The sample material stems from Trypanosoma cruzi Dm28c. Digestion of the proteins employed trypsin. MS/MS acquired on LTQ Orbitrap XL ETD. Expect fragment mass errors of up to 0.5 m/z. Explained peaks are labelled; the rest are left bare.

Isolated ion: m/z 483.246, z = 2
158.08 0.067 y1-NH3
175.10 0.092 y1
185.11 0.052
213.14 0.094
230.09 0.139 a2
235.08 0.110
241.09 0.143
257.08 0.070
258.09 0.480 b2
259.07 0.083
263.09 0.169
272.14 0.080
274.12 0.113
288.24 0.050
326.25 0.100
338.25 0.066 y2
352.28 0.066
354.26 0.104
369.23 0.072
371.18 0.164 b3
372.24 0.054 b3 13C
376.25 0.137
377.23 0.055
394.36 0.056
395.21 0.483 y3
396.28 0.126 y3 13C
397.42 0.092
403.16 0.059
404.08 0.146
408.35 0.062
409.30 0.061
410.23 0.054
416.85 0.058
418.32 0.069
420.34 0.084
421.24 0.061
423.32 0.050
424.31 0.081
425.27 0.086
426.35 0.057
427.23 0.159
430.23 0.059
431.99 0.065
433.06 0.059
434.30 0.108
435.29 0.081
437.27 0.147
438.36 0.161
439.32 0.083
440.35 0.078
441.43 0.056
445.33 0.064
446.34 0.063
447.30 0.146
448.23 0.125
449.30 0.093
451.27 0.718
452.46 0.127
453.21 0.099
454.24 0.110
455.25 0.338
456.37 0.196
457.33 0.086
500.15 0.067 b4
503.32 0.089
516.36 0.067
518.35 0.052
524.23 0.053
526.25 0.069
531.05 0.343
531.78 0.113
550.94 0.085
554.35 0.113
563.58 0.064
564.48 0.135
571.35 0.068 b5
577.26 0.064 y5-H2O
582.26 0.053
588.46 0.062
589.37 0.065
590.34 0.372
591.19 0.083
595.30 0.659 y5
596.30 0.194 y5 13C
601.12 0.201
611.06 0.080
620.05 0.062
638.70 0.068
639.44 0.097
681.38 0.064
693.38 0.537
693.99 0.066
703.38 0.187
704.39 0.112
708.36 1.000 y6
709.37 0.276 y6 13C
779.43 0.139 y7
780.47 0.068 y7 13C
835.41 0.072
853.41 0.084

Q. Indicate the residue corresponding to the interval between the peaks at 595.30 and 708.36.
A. A residue mass of 113.08, that of leucine or isoleucine (L/I), matches the observed gap of 113.06.

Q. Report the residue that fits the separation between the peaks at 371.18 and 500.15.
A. The spacing comes out at 128.97. That corresponds to glutamate (E), residue mass 129.04.

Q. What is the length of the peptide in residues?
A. Number of residues: 8.

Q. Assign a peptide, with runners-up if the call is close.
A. WAIEAGYR
Estimated probability: 99%

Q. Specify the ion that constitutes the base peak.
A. The annotation at m/z 708.36 is y6, which stands for the last 6 residues (IEAGYR), charge 1+.

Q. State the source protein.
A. 9,11-endoperoxide prostaglandin H2 reductase (Tc00.1047053511287.49, Q4DJ07), residues 38 to 45.

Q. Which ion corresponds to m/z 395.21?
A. Peak at m/z 395.21, assigned y3: the last 3 residues (GYR), charge 1+.